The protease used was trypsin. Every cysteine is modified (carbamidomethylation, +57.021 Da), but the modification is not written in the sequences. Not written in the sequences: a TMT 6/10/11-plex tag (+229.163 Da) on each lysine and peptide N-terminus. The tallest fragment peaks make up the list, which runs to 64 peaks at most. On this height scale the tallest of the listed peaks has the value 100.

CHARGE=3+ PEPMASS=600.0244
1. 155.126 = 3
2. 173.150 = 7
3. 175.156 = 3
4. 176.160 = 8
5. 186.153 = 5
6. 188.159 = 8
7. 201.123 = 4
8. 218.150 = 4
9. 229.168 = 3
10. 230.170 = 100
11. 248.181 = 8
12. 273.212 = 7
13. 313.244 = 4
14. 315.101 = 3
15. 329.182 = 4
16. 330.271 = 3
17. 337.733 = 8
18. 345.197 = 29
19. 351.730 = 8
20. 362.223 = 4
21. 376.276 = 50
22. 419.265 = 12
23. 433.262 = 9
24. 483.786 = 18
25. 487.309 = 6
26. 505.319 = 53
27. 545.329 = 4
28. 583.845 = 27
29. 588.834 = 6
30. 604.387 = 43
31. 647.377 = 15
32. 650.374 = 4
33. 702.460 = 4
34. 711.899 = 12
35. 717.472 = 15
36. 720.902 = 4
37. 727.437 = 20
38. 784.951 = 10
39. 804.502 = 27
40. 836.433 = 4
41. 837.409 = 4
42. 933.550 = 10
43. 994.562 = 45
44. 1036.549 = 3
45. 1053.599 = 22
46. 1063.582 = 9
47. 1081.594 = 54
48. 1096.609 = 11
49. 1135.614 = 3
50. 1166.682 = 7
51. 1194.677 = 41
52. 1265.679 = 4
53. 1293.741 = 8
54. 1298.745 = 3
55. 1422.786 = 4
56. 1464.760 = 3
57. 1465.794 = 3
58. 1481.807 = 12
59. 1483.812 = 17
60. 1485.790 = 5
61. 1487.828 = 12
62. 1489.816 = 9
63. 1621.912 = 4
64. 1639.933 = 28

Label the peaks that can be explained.
int(SL)	201.123
intact tag	230.170
b1	345.197
b2++	351.730
y1	376.276
b3++	433.262
y2-H2O	487.309
y2	505.319
b6-H2O++	588.834
y3	604.387
b7++	647.377
int(KYE)	650.374
b2	702.460
b8++	711.899
y4	717.472
y8++	727.437
y5	804.502
y6	933.550
b4	994.562
a5	1053.599
b5-H2O	1063.582
b5	1081.594
y7	1096.609
a6	1166.682
b6	1194.677
b7	1293.741
b8	1422.786

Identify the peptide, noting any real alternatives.
DKYESLVEK
Probability correct: 0.99